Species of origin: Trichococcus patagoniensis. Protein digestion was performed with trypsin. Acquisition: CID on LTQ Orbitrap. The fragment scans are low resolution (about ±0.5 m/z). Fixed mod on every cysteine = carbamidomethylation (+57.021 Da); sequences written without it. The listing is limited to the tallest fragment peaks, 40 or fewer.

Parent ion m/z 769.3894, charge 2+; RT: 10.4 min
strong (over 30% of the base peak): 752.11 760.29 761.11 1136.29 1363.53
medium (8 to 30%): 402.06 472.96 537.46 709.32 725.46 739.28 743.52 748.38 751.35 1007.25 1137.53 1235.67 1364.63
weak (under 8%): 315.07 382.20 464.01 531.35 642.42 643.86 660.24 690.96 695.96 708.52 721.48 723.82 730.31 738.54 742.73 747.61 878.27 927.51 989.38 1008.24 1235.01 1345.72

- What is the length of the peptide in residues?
  It has 12 residues.

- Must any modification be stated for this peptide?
  Nope.

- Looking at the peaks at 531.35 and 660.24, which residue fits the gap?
  Observed 128.89, residue mass 129.04, matched to glutamate (E).

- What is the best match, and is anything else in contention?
  FSTEEQREEVKR (99%)

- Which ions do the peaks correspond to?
  y3 = 402.06; y7²⁺ = 472.96; y4 = 531.35; y8²⁺ = 537.46; y5 = 660.24; y11²⁺ = 695.96; precursor-H2O²⁺ = 760.29; b7 = 878.27; y7-NH3 = 927.51; b8-H2O = 989.38; b8 = 1007.25; b8+i = 1008.24; b9 = 1136.29; b10 = 1235.67; b11 = 1363.53; b11+i = 1364.63

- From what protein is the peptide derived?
  Alpha-1,4 glucan phosphorylase (C8U37_105122, A0A2T5IN29), residues 243 to 254.

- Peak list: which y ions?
  y3, y4, y5, y7, y8 and y11.

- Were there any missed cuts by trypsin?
  Yes: after R7 and K11 (2 in all).

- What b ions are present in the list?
  b7, b8, b9, b10 and b11.